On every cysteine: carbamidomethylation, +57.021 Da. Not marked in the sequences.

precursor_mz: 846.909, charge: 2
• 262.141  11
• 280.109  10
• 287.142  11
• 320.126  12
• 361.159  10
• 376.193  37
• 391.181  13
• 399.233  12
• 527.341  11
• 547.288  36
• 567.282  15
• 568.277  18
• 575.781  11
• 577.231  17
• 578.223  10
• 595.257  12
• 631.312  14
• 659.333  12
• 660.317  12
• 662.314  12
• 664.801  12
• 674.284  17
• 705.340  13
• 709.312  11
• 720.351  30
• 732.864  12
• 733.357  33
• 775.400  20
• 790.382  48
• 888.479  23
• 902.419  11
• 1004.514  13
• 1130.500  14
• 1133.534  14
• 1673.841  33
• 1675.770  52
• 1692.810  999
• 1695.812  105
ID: LDFANEDILDREDK (confidence 90%)
Modified residues: none
Theoretical neutral mass: 1691.8002 Da
Bonds covered: 9 of 13
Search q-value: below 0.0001
Ion assignments: 1692.81: prec, 790.38: y13^2, 376.19: b3, 547.29: y4, 888.48: y7, 775.40: y6, 391.18: y3, 662.31: y5, 659.33: y11^2, 732.86: y12^2, 262.14: y2

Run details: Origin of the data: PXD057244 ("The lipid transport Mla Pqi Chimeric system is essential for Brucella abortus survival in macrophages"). Derived from Brucella abortus. The enzyme used for digestion was trypsin. Run on timsTOF Pro.